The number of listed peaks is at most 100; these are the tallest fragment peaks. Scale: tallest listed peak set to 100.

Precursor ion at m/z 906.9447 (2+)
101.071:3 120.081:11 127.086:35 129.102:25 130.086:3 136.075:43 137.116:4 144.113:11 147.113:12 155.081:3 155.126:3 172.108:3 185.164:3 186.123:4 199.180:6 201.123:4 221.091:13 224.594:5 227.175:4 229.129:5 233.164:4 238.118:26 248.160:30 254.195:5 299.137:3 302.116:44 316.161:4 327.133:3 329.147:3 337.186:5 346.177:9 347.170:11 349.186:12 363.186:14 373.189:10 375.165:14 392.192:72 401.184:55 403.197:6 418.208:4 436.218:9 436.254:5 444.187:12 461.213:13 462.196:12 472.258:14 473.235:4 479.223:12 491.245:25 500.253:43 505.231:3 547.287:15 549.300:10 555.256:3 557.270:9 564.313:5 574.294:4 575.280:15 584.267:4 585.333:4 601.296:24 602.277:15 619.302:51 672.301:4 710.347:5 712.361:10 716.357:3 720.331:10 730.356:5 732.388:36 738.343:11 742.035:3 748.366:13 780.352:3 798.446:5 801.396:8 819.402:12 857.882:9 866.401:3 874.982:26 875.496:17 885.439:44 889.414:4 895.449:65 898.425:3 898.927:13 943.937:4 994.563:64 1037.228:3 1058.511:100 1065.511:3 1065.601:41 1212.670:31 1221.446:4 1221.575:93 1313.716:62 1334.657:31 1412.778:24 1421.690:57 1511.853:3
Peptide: YGK[Carbamyl]SLYYYIQQDTK
P(correct): 95%
Elemental formula: C84H121N19O26
Theoretical neutral mass: 1811.8730 Da
Error: +1.0 ppm
Matched intensity: 49%
Bonds covered: 12 of 13
Ion assignments: 101.07: Imm-Q | 129.10: y1-H2O | 130.09: y1-NH3 | 136.08: Imm-Y | 147.11: y1 | 201.12: internal SL | 221.09: b2 | 229.13: internal GK[Carbamyl] | 248.16: y2 | 299.14: internal YY-CO | 316.16: internal GK[Carbamyl]S | 327.13: internal YY | 363.19: y3 | 375.17: b3-NH3 | 392.19: b3 | 461.21: b4-H2O | 462.20: b4-NH3 | 473.24: y4-H2O | 479.22: b4 | 491.25: y4 | 574.29: b5-H2O | 575.28: b5-NH3 | 601.30: y5-H2O | 602.28: y5-NH3 | 619.30: y5 | 732.39: y6 | 738.34: b6-NH3 | 895.45: y7 | 898.43: prec-NH3^2 | 1058.51: y8 | 1221.58: y9 | 1334.66: y10 | 1421.69: y11

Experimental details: Organism(s): Homo sapiens. Sample conditions: material: cells; strain: 143B.TK- and its rho0 derivative (mixed); method: SILAC labelling, Q Exactive; silac mix: rho0 cells versus parental 143B.TK- cells; fraction: pH 6. Protease for the digest: trypsin. The data were collected using HCD fragmentation.